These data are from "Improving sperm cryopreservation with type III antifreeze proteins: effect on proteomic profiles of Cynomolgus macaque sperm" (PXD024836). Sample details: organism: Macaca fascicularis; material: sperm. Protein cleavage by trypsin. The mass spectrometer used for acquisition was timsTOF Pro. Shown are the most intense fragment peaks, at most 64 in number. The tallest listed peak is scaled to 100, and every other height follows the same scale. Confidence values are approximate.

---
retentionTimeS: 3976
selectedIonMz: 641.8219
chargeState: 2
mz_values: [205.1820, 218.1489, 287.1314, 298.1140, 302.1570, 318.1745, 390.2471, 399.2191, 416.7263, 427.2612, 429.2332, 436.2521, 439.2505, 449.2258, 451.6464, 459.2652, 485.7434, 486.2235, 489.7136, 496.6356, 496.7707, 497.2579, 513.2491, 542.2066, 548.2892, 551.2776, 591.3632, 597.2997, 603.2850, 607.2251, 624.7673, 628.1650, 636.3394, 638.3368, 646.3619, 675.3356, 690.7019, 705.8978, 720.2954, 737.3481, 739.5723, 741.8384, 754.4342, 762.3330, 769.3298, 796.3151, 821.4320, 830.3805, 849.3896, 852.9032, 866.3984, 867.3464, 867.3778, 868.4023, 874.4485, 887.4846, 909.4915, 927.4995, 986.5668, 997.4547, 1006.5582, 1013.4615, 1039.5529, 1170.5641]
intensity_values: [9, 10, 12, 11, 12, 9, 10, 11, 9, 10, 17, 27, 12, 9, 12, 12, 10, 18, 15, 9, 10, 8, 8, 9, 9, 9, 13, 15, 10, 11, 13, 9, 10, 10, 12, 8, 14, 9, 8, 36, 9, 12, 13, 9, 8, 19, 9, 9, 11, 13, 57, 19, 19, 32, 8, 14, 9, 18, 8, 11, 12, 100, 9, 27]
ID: LGVFEWDAFAK [tentative, 50%]; alternatively IGVFEWDAFAK [tentative, 50%]
The sequence fits with Ile and with Leu.
Fragment assignments under the best match: 218.1489 = y2 | 436.2521 = y4 | 551.2776 = y5 | 737.3481 = y6 | 866.3984 = y7 | 1013.4615 = y8